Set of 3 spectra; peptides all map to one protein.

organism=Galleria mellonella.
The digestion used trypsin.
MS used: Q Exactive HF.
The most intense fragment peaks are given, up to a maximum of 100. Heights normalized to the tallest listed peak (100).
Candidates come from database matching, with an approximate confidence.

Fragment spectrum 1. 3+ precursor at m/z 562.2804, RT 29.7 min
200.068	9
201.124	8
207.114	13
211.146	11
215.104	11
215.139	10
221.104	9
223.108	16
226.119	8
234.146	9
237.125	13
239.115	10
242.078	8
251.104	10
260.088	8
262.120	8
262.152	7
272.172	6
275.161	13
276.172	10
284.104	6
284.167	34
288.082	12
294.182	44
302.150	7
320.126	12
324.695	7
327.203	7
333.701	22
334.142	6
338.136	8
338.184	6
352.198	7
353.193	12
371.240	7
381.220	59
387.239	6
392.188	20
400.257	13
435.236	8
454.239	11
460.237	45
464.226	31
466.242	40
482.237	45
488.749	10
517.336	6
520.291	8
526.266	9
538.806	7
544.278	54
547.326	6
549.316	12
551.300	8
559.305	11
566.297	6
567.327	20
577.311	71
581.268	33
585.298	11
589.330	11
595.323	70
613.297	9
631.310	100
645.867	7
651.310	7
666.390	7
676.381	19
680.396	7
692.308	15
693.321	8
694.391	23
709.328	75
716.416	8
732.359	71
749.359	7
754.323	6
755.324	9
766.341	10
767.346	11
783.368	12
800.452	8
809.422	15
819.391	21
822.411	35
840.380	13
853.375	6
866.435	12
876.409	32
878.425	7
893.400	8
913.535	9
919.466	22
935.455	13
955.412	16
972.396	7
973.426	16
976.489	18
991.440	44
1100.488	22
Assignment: GSVHTLVDGSTSYSFK
Conf.: 0.99
Annotated peaks:
| m/z | ion |
|---|---|
| 215.104 | int. VD |
| 215.139 | int. TL |
| 221.104 | int. HT-H2O |
| 223.108 | int. SY-CO |
| 226.119 | b3-H2O |
| 239.115 | int. HT |
| 242.078 | int. DGS-H2O |
| 251.104 | int. SY |
| 260.088 | int. DGS |
| 276.172 | y2-H2O |
| 294.182 | y2 |
| 320.126 | int. SYS-H2O |
| 338.136 | int. SYS |
| 338.184 | int. VHT |
| 352.198 | int. HTL |
| 454.239 | a5 |
| 464.226 | b5-H2O |
| 482.237 | b5 |
| 526.266 | y4-H2O |
| 544.278 | y4 |
| 567.327 | a6 |
| 577.311 | b6-H2O |
| 595.323 | b6 |
| 613.297 | y5-H2O |
| 631.310 | y5 |
| 676.381 | b7-H2O |
| 694.391 | b7 |
| 732.359 | y6 |
| 809.422 | b8 |
| 819.391 | y7 |
| 866.435 | b9 |
| 876.409 | y8 |
| 935.455 | b10-H2O |
| 973.426 | y9-H2O |
| 991.440 | y9 |

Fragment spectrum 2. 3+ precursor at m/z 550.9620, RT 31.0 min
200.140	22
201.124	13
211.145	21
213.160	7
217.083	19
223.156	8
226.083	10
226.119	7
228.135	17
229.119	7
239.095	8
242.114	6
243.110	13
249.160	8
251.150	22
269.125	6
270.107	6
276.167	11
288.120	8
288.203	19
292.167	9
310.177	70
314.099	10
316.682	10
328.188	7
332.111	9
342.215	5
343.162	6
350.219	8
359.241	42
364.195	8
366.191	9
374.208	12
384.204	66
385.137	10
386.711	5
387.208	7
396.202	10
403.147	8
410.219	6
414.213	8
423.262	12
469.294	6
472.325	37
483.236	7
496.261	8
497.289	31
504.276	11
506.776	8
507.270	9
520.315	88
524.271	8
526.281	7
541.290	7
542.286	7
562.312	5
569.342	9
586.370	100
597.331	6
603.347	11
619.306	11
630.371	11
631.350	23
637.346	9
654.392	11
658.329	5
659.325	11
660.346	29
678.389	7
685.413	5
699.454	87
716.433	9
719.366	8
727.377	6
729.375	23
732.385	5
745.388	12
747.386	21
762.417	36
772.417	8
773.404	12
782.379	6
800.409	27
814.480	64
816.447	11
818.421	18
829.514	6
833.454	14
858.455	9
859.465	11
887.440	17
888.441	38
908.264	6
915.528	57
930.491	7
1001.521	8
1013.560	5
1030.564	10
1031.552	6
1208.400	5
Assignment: FVHLYSAANQPIYK
Conf.: 0.99
Annotated peaks:
| m/z | ion |
|---|---|
| 292.167 | y2-H2O |
| 310.177 | y2 |
| 350.219 | int. VHL |
| 366.191 | b3-H2O |
| 374.208 | int. PIY |
| 384.204 | b3 |
| 414.213 | int. HLY |
| 423.262 | y3 |
| 469.294 | a4 |
| 496.261 | y9++ |
| 497.289 | b4 |
| 520.315 | y4 |
| 631.350 | y5-NH3 |
| 660.346 | b5 |
| 729.375 | b6-H2O |
| 745.388 | y6-NH3 |
| 747.386 | b6 |
| 762.417 | y6 |
| 800.409 | b7-H2O |
| 818.421 | b7 |
| 833.454 | y7 |

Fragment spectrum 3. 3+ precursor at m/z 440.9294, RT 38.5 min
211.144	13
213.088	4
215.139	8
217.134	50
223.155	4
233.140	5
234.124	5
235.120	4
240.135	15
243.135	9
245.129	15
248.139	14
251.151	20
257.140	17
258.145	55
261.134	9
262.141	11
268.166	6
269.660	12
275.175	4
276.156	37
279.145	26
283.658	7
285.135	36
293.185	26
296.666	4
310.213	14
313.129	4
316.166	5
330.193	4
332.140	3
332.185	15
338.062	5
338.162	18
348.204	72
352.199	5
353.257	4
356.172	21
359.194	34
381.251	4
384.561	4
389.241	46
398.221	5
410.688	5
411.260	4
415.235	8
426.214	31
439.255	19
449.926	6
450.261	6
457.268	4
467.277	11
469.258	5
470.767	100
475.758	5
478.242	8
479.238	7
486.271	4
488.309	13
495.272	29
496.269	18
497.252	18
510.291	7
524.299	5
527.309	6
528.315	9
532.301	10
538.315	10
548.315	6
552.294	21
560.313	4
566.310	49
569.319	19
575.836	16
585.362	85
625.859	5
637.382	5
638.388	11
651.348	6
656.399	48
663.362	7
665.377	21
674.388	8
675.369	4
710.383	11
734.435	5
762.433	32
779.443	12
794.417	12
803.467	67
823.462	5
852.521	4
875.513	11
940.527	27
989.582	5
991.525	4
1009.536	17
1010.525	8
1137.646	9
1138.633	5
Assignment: GLPIHFAPVIEK
Conf.: 0.99
Annotated peaks:
| m/z | ion |
|---|---|
| 258.145 | y2-H2O |
| 268.166 | b3 |
| 276.156 | y2 |
| 293.185 | y5++ |
| 310.213 | int. PVI |
| 316.166 | int. FAP |
| 348.204 | int. PIH |
| 353.257 | a4 |
| 356.172 | int. HFA |
| 381.251 | b4 |
| 389.241 | y3 |
| 398.221 | int. IHF |
| 439.255 | int. PVIE |
| 469.258 | int. IHFA |
| 470.767 | y8++ |
| 488.309 | y4 |
| 495.272 | int. PIHF |
| 527.309 | y9++ |
| 566.310 | int. PIHFA |
| 575.836 | y10++ |
| 585.362 | y5 |
| 637.382 | a6 |
| 638.388 | y6-H2O |
| 656.399 | y6 |
| 663.362 | int. PIHFAP |
| 665.377 | b6 |
| 803.467 | y7 |
| 940.527 | y8 |
Likely co-fragmented peptide: GLPFPIKGEITIHPDK, charge 4, m/z 441.25; its peaks: y2 262.141, y3 359.194, b4 415.235, y6 710.383, y9 1009.536

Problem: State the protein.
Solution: Carboxylic ester hydrolase (LOC113510373, A0A6J1W9F9).

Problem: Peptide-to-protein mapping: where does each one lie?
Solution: GSVHTLVDGSTSYSFK (43-58), GLPIHFAPVIEK (304-315), FVHLYSAANQPIYK (427-440).

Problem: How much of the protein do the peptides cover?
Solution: 7%, that is 42 of 567 residues.